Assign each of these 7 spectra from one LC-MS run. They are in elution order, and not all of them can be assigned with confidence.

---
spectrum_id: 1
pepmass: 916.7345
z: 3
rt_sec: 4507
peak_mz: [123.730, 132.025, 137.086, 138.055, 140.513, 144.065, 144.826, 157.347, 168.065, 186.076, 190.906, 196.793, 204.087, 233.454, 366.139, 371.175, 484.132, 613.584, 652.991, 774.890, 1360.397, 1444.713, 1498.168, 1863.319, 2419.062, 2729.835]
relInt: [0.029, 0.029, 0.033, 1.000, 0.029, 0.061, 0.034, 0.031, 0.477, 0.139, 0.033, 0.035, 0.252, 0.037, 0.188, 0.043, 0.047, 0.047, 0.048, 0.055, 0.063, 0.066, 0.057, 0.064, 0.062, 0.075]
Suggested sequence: no peptide assigned

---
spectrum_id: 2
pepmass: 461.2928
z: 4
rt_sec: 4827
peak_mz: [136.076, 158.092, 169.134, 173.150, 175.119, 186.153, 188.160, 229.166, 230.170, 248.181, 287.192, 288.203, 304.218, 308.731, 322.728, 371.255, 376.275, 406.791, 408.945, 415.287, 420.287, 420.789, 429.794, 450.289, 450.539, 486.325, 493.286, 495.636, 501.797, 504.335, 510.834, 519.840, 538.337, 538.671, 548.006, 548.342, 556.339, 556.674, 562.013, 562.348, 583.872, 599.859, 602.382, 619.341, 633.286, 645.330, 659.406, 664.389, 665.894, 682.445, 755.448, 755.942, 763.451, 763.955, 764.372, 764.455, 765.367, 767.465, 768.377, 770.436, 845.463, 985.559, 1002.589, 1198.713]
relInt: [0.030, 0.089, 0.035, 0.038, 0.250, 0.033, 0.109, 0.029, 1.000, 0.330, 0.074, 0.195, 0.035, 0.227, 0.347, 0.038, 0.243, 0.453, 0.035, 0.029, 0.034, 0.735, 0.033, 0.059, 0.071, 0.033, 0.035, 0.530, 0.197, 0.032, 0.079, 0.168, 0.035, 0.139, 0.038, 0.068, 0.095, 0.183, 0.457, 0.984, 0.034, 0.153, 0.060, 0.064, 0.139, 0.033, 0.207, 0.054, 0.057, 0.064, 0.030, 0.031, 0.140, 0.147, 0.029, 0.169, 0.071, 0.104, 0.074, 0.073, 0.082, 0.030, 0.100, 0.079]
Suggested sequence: [TMT6plex]-GK[TMT6plex]PVPTQGSRK[TMT6plex], probability 85%
Error: -1.9 ppm
Ion assignments: {"cleaved tag": 230.170, "b(1)": 287.192, "b(2)^2": 322.728, "b(3)^2": 371.255, "y(1)": 376.275, "b(4)^2": 420.789, "y(7)-NH3^2": 493.286, "y(7)^2": 501.797, "b(6)-H2O^2": 510.834, "b(6)^2": 519.840, "b(7)^2": 583.872, "y(9)^2": 599.859, "y(3)-NH3": 602.382, "y(4)-NH3": 659.406, "y(7)-NH3": 985.559, "y(7)": 1002.589, "y(9)": 1198.713}

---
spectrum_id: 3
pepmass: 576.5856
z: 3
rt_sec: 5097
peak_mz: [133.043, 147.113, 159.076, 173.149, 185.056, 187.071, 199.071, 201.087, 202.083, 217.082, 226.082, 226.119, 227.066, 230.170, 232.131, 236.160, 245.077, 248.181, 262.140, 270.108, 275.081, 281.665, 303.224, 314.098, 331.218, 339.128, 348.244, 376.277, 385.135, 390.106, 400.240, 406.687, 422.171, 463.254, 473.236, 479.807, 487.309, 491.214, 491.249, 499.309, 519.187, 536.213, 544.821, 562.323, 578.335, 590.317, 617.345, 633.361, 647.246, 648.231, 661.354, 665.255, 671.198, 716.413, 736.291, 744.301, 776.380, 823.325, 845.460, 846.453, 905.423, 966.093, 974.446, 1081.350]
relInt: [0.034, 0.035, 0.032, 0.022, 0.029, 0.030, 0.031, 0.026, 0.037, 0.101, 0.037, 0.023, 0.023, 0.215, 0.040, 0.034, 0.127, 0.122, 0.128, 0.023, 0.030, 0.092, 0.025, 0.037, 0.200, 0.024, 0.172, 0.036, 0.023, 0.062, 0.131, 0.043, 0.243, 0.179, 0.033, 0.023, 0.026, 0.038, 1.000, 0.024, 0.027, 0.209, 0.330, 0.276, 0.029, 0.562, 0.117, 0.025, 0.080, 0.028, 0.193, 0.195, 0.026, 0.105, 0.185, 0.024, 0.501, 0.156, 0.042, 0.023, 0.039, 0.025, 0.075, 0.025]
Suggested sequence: none found

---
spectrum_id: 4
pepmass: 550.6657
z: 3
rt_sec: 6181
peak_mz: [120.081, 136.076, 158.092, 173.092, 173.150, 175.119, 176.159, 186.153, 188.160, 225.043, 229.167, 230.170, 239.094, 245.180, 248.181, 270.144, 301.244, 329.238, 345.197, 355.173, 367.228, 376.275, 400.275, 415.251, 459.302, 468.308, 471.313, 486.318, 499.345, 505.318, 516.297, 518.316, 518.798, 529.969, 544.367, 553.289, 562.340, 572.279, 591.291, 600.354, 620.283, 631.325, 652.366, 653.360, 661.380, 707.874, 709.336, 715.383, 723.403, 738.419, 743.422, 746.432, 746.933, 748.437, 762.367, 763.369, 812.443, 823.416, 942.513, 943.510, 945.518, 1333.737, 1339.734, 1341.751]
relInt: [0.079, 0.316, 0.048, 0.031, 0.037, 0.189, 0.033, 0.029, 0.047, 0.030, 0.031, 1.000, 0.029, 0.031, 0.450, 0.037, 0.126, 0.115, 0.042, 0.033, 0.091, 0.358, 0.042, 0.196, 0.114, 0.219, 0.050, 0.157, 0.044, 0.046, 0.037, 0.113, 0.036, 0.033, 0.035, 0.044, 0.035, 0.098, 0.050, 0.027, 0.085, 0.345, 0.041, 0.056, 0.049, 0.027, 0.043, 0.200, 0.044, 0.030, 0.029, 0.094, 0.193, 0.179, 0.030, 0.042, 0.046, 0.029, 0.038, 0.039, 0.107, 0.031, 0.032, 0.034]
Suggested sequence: unassigned

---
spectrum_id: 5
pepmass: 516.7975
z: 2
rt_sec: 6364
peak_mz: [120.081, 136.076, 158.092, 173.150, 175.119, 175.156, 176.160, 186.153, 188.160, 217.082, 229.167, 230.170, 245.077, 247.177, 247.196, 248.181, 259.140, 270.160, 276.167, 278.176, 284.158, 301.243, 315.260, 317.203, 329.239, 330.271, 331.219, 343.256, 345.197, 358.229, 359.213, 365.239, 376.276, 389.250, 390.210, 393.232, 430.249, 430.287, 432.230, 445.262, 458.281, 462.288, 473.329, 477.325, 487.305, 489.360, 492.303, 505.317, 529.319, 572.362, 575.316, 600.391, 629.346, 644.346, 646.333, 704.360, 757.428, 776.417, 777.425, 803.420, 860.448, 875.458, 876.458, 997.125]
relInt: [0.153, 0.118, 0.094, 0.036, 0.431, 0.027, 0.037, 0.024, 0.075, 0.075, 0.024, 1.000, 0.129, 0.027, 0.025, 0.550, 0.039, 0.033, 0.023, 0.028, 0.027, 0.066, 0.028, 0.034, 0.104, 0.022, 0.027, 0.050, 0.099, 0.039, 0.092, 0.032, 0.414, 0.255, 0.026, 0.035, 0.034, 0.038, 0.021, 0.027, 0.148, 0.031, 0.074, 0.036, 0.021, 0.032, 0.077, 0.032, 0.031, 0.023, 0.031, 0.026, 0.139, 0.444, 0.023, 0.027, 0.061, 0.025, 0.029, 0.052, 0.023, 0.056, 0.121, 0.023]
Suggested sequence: [TMT6plex]-VEADLTR, probability 80%
Ion assignments: {"y(1)-NH3": 158.092, "y(1)": 175.119, "cleaved tag": 230.170, "y(2)-NH3": 259.140, "y(2)": 276.167, "a(1)": 301.243, "b(1)": 329.239, "y(3)": 389.250, "a(2)": 430.287, "b(2)": 458.281, "b(3)": 529.319, "y(5)": 575.316, "b(4)": 644.346, "y(6)": 704.360, "b(5)": 757.428}

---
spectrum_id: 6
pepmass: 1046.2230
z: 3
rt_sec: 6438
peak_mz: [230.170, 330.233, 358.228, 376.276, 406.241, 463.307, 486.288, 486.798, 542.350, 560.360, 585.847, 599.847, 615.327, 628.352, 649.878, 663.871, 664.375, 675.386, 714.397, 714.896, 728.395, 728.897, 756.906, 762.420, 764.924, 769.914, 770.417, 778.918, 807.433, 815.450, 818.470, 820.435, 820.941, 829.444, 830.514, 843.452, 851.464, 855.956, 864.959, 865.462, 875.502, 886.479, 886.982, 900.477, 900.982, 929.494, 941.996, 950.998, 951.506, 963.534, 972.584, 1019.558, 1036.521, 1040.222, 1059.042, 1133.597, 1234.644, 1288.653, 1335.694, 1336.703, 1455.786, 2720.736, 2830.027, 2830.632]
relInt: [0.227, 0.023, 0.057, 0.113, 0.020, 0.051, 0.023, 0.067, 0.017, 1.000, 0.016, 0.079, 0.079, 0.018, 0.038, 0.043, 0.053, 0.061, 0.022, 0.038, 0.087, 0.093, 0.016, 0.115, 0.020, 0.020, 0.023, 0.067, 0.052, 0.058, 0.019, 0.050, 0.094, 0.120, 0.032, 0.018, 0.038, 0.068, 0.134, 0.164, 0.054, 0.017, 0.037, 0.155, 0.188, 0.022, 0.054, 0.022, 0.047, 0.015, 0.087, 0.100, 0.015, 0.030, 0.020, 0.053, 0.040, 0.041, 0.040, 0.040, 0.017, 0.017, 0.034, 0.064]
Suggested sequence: unknown

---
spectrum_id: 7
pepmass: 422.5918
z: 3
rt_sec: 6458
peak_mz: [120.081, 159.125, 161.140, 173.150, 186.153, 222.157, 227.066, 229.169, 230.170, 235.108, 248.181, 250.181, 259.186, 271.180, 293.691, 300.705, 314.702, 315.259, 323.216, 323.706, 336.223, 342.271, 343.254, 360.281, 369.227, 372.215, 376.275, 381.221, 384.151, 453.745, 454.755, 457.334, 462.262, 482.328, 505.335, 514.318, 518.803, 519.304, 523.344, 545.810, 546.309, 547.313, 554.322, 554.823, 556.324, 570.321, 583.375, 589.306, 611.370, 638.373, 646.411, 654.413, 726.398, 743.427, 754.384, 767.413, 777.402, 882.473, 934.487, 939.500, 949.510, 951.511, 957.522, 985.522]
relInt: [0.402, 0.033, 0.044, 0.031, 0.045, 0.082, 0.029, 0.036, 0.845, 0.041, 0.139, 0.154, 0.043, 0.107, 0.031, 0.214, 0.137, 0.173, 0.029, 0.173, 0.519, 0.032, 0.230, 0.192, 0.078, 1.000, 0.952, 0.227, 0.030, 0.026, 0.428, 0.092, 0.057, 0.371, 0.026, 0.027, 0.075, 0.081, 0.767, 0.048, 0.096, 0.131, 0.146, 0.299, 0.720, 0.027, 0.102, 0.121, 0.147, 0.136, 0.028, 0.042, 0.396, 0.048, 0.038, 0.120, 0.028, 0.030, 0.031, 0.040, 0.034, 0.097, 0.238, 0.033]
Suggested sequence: unassigned

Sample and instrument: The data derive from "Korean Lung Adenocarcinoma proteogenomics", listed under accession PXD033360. Material from Homo sapiens was analysed. Experimental condition: material: lung tissue; clinical group: never-smoker lung adenocarcinoma without EGFR or ALK alteration; extract: tryptic peptides, high-pH reversed-phase fraction, global proteome; fraction: 22. Protease: trypsin. Recorded with HCD fragmentation (instrument: Q Exactive).